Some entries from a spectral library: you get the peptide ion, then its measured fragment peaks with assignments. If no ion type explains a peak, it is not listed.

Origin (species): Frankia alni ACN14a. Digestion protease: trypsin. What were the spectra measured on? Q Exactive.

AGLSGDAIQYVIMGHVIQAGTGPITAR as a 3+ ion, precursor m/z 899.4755
201.123; 16 <int. LS>
242.150; 34 <b3>
258.144; 12 <int. GLS>
260.088; 17 <int. SGD>
311.170; 12 <b4-H2O>
329.182; 18 <b4>
331.125; 24 <int. SGDA>
391.197; 13 <int. QYV>
483.219; 21 <b6-H2O>
554.254; 19 <b7-H2O>
572.269; 23 <b7>
614.364; 22 <y6>
660.876; 12 <y13^2+>
754.904; 15 <y15^2+>
772.432; 52 <y8>
811.446; 21 <y16^2+>
843.468; 50 <y9>
860.979; 23 <y17^2+>
942.513; 38 <y18^2+>
971.527; 69 <y10>
997.537; 17 <y19-H2O^2+>
998.031; 39 <y19-NH3^2+>
1006.544; 40 <y19^2+>
1063.083; 29 <y20^2+>
1084.611; 100 <y11>
1098.602; 19 <y21^2+>
1156.107; 12 <y22^2+>
1183.680; 49 <y12>
1228.145; 30 <y24^2+>
1320.739; 27 <y13>
1377.759; 62 <y14>
1508.802; 51 <y15>
1621.884; 37 <y16>
1720.964; 12 <y17>
Posterior probability: 99%

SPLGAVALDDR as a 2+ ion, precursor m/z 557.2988
86.097; 57 <immonium L/I>
143.118; 5 <int. LG-CO>
157.097; 57 <a2>
171.113; 9 <int. LG>
175.119; 36 <y1>
183.149; 20 <int. PL-CO>
185.092; 57 <b2>
211.145; 10 <int. PL>
242.151; 7 <int. LGA>
268.165; 7 <int. PLG>
280.166; 14 <b3-H2O>
290.146; 50 <y2>
298.177; 13 <b3>
299.171; 4 <int. GAVA>
339.202; 7 <int. PLGA>
355.197; 12 <b4>
398.240; 8 <a5>
405.172; 6 <y3>
408.225; 5 <b5-H2O>
426.235; 13 <b5>
513.783; 10 <y10^2+>
518.257; 8 <y4>
525.299; 4 <b6>
589.294; 39 <y5>
688.363; 38 <y6>
759.400; 21 <y7>
816.421; 100 <y8>
929.505; 38 <y9>
Posterior probability: 99%

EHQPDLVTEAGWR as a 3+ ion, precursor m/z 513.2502
110.072; 32 <immonium H>
159.092; 13 <immonium W>
175.119; 70 <y1>
185.092; 15 <int. PD-CO>
203.102; 67 <int. TE-CO>
213.086; 13 <int. PD>
231.097; 60 <int. TE>
249.098; 15 <b2-H2O>
267.108; 32 <b2>
377.157; 24 <b3-H2O>
395.167; 59 <b3>
418.216; 38 <y3>
489.256; 83 <y4>
589.233; 15 <b5-H2O>
607.244; 22 <b5>
618.298; 42 <y5>
719.346; 100 <y6>
819.398; 14 <b7>
Posterior probability: 99%

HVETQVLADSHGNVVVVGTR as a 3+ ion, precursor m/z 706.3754
175.119; 10 <y1>
209.140; 100 <a2>
225.098; 11 <int. SH>
237.135; 76 <b2>
333.188; 19 <y3>
341.146; 11 <int. ETQ-H2O>
348.167; 23 <b3-H2O>
359.155; 9 <int. ETQ>
432.257; 17 <y4>
458.225; 11 <int. VETQ>
519.297; 18 <y10^2+>
531.325; 22 <y5>
562.811; 18 <y11^2+>
595.287; 21 <b5>
630.393; 35 <y6>
655.844; 10 <y13^2+>
694.353; 28 <b6>
694.834; 14 <b13^2+>
695.342; 20 <b13^2+ 13C>
700.705; 13 <precursor-NH3^3+>
712.386; 17 <y14^2+>
729.462; 16 <y7>
744.367; 9 <b14^2+>
761.920; 12 <y15^2+>
807.435; 11 <b7>
843.509; 20 <y8>
876.474; 13 <y17^2+>
900.527; 86 <y9>
931.989; 10 <y18-H2O^2+>
940.996; 36 <y18^2+>
990.529; 12 <y19^2+>
993.498; 14 <b9>
1037.585; 20 <y10>
1080.530; 11 <b10>
1124.618; 22 <y11>
1239.644; 22 <y12>
1310.682; 31 <y13>
1423.766; 20 <y14>
Posterior probability: 99%